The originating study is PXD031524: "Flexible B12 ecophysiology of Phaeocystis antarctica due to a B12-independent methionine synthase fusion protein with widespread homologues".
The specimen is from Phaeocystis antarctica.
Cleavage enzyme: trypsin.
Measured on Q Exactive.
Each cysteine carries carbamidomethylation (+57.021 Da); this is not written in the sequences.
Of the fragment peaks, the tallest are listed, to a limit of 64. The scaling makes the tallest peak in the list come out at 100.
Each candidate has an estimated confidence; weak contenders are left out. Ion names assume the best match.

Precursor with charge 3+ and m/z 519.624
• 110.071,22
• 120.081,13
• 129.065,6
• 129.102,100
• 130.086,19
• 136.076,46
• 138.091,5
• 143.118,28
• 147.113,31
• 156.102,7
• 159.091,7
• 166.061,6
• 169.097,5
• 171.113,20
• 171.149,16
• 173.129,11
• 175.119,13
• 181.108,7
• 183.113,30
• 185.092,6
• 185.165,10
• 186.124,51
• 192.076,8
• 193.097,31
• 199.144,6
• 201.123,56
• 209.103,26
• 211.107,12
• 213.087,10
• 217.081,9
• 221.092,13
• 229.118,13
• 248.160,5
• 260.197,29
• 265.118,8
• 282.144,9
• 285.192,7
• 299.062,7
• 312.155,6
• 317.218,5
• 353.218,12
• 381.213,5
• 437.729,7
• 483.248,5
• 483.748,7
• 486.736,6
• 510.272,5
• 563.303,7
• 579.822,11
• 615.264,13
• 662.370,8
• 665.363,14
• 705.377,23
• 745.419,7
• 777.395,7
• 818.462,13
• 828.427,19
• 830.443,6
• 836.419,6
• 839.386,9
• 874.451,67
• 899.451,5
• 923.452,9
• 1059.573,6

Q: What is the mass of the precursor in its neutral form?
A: 1555.850 Da, the result of (m/z minus 1.00728) times 3.

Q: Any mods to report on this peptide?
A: Negative.

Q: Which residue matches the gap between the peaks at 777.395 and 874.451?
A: A gap of 97.056 fits proline (P), residue mass 97.053.

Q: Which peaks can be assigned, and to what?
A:
mz,ion
147.113,y1
260.197,y2
563.303,y5
662.370,y6
777.395,y7
874.451,y8
437.729,y8^2+
1059.573,y10
579.822,y11^2+
229.118,b2
129.102,y1-H2O
130.086,y1-NH3
211.107,b2-H2O
282.144,b3-H2O
381.213,b4-H2O
201.123,a2
285.192,internal VGK
312.155,internal PDV
615.264,internal PDVSTD

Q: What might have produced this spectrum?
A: EVAVVGKPDVSTDLK
Certainty: 99%

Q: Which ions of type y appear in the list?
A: y1, y2, y5, y6, y7, y8, y10 and y11.

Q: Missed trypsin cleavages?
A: The peptide contains none.